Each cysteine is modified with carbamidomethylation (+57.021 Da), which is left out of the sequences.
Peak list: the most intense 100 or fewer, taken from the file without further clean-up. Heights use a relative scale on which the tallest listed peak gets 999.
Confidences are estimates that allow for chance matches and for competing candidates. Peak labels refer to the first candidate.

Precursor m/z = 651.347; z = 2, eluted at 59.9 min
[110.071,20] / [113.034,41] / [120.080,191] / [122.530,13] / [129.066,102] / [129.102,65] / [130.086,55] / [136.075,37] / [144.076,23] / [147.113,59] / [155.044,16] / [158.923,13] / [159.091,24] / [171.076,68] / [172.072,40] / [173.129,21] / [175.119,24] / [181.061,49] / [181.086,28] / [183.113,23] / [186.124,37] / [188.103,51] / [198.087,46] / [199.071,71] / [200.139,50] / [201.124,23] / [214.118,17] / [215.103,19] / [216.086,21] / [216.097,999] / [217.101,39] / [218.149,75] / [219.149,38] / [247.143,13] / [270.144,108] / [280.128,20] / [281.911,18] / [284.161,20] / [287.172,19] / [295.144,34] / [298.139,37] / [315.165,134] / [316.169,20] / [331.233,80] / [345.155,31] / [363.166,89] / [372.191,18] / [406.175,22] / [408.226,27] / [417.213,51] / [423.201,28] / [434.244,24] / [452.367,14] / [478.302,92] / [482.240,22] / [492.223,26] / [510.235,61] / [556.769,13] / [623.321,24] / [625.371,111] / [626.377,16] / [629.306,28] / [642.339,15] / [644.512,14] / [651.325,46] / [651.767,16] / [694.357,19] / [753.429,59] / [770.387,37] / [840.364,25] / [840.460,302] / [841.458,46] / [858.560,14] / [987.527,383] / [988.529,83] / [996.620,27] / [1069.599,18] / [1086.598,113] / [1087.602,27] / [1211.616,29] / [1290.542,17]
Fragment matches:
147.113  y1
218.149  y2
331.233  y3
478.302  y4
625.371  y5
753.429  y6
840.460  y7
987.527  y8
1086.598  y9
216.097  b2
315.165  b3
129.102  y1-H2O
130.086  y1-NH3
200.139  y2-H2O
201.124  y2-NH3
198.087  b2-H2O
199.071  b2-NH3
298.139  b3-NH3
188.103  a2
287.172  a3
642.339  precursor-H2O++
186.124  internal-NV-CO
214.118  internal-NV
219.149  internal-VF-CO
247.143  internal-VF
295.144  internal-FF
345.155  internal-FSQ-H2O
363.166  internal-FSQ
408.226  internal-FFL
423.201  internal-QFF
510.235  internal-FSQF
120.080  Imm-F
217.101  b2 isotope
316.169  b3 isotope
626.377  y5 isotope
841.458  y7 isotope
988.529  y8 isotope
1087.602  y9 isotope
Suggested sequence: TNVFSQFFLAK (0.99)
Modified residues: none; Monoisotopic mass: 1300.6816 Da; Intensity explained: 74%; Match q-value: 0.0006; Protein's organism: Brassica napus; Observed mass: 1300.679 Da

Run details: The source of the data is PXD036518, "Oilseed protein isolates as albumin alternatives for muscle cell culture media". Proteins were subjected to digestion with trypsin. Instrument = Orbitrap Exploris 480; fragmentation = HCD.